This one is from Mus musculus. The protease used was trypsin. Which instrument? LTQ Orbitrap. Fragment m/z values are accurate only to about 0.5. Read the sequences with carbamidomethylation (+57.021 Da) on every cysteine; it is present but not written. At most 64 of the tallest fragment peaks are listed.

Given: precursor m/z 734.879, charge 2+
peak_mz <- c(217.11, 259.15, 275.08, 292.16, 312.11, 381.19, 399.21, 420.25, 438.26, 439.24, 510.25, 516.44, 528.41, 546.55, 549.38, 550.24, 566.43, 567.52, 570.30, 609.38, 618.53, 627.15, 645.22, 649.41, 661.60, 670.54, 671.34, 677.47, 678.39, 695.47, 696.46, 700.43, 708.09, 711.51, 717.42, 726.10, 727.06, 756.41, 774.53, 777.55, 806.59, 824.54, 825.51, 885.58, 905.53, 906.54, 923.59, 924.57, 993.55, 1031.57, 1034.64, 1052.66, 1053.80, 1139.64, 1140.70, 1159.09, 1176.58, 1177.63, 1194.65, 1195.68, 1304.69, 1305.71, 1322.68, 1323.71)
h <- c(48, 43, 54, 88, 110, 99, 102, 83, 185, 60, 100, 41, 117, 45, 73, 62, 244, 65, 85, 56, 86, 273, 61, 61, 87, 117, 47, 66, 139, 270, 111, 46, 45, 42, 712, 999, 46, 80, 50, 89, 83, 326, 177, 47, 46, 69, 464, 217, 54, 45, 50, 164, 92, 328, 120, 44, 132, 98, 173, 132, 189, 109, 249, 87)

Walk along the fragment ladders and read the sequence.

The precursor at m/z 734.879, charge 2+, has a neutral mass of 1467.743 Da.

y series | from C-terminus | start H2O + H+ (19.018):
y 438.26: +419.24 = residues left unassigned
y 566.43: +128.17 = K/Q
y 695.47: +129.04 = E
y 824.54: +129.07 = E
y 923.59: +99.05 = V
y 1052.66: +129.07 = E
y 1139.64: +86.98 = S
The gap from the last y ion to the whole peptide (MH+) is 329.11, which corresponds to residues left unassigned

Take a proton (1.007) as the start and read the b series from the N-terminus:
b2 217.11: +216.10 = a gap that may be D + T, or E + S (this step gives no order)
b 645.22: +428.11 = residues left unassigned
b 774.53: +129.31 = E
b 1031.57: +257.04 = a gap that may be A + W, or C(+57.02) + P, or E + K/Q, or R + T (this step gives no order)
b 1194.65: +163.08 = Y
b 1322.68: +128.03 = K/Q
Final b -> MH+ less water: 128.06 = K/Q

Across the two ladders, b 217.11 to the complement of y 1139.64: 113.01 = L/I

Reading, N- to C-terminus: <216.10>LSEVEE(K/Q)Y(K/Q)(K/Q) (unresolved stretches are given as masses). I and L are not distinguished.

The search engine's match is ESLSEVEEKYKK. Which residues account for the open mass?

ES weighs 216.075, for the gap of 216.10.
The whole peptide comes to 1467.746 Da, against 1467.743 measured.

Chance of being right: 99%
Matched peaks:
- 217.11: b2
- 312.11: b3-H2O
- 399.21: b4-H2O
- 420.25: y3-H2O
- 438.26: y3
- 439.24: y3+i
- 516.44: b9^2
- 528.41: b5-H2O
- 549.38: y4-NH3
- 566.43: y4
- 567.52: y4+i
- 570.30: y9^2
- 627.15: y10^2
- 645.22: b6
- 670.54: y11^2
- 677.47: y5-H2O
- 678.39: y5-NH3
- 695.47: y5
- 696.46: y5+i
- 726.10: precursor-H2O^2
- 756.41: b7-H2O
- 774.53: b7
- 806.59: y6-H2O
- 824.54: y6
- 825.51: y6+i
- 885.58: b8-H2O
- 905.53: y7-H2O
- 906.54: y7-NH3
- 923.59: y7
- 924.57: y7+i
- 1031.57: b9
- 1034.64: y8-H2O
- 1052.66: y8
- 1053.80: y8+i
- 1139.64: y9
- 1140.70: y9+i
- 1176.58: b10-H2O
- 1194.65: b10
- 1195.68: b10+i
- 1304.69: b11-H2O
- 1322.68: b11
- 1323.71: b11+i